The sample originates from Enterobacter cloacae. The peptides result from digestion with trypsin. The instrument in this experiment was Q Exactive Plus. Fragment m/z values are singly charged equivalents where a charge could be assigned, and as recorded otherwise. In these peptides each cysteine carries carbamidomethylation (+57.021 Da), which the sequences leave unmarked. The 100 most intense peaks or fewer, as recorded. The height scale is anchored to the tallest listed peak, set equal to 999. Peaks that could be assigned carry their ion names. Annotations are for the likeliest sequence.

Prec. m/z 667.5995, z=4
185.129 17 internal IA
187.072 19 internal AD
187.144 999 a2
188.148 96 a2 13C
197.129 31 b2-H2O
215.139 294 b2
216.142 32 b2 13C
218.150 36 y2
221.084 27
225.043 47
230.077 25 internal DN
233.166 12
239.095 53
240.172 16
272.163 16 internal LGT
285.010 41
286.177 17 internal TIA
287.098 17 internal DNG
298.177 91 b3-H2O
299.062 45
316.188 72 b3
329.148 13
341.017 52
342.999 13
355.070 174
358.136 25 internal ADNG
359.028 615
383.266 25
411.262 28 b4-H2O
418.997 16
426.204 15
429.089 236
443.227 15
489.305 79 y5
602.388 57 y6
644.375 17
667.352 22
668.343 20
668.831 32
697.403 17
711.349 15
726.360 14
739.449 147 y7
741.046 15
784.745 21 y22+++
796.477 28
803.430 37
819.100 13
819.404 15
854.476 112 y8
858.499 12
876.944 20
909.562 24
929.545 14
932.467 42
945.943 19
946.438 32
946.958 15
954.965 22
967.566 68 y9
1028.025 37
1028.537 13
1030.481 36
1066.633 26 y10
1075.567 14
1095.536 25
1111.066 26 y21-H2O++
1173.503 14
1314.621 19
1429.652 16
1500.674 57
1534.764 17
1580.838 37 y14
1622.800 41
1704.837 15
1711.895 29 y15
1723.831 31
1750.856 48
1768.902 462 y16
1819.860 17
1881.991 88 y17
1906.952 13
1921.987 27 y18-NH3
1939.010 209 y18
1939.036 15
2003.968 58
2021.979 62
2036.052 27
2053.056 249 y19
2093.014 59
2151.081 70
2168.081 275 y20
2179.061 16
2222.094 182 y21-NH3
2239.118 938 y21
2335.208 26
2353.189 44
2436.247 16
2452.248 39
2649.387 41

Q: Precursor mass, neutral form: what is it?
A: The calculation (m/z − 1.00728) × 4 returns 2666.369 Da.

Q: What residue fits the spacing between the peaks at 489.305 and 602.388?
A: The separation is 113.083, consistent with leucine or isoleucine (L/I) at residue mass 113.084.

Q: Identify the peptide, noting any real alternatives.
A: TLTIADNGIGMNRDEVIDHLGTIAK
Probability: 99%

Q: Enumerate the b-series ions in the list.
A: b2 and b3.

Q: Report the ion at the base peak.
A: The signal at m/z 187.144 corresponds to a2, namely the first 2 residues (TL), charge 1+, minus CO.

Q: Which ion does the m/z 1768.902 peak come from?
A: Assignment for m/z 1768.902: y16, i.e. the last 16 residues (GMNRDEVIDHLGTIAK), charge 1+.